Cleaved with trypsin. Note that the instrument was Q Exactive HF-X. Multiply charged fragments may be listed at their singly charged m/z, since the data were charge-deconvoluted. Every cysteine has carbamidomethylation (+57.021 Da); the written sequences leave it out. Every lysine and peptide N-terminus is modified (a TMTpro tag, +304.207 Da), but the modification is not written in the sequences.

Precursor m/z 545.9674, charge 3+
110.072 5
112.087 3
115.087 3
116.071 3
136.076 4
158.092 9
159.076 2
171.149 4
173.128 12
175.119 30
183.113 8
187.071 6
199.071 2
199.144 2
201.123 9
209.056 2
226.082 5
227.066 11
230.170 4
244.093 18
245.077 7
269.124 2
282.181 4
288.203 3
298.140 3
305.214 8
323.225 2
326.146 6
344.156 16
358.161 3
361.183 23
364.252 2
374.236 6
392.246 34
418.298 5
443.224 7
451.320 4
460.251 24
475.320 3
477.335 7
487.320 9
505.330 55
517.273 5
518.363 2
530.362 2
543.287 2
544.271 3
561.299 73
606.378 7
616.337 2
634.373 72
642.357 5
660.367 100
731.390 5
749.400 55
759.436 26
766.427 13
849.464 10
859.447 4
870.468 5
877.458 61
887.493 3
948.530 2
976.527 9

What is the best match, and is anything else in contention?
SLEDQVVTVGER - 99%

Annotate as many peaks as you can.
immonium R-NH3 at 112.09; y1-NH3 at 158.09; int GE-CO at 159.08; int VV-CO at 171.15; int VT-CO at 173.13; y1 at 175.12; int VT-H2O at 183.11; int GE at 187.07; int VV at 199.14; int VT at 201.12; int ED-H2O at 227.07; int DQ at 244.09; int ED at 245.08; whole tag at 305.21; y3-NH3 at 344.16; int LED at 358.16; y3 at 361.18; a1 at 364.25; b1 at 392.25; y4-NH3 at 443.22; y4 at 460.25; a2 at 477.34; b2-H2O at 487.32; b2 at 505.33; y5-H2O at 543.29; y5-NH3 at 544.27; y5 at 561.30; a3 at 606.38; b3 at 634.37; y6-H2O at 642.36; y6 at 660.37; b4-H2O at 731.39; b4 at 749.40; y7 at 759.44; a5 at 849.46; b5-H2O at 859.45; y8-NH3 at 870.47; b5 at 877.46; y8 at 887.49; a6 at 948.53; b6 at 976.53

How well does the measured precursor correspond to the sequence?
Calculated m/z 545.9673 implies an error of +0.2 ppm.

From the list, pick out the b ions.
b1, b2, b3, b4, b5 and b6.

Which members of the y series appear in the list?
y1, y3, y4, y5, y6, y7 and y8.

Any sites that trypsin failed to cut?
The peptide contains none.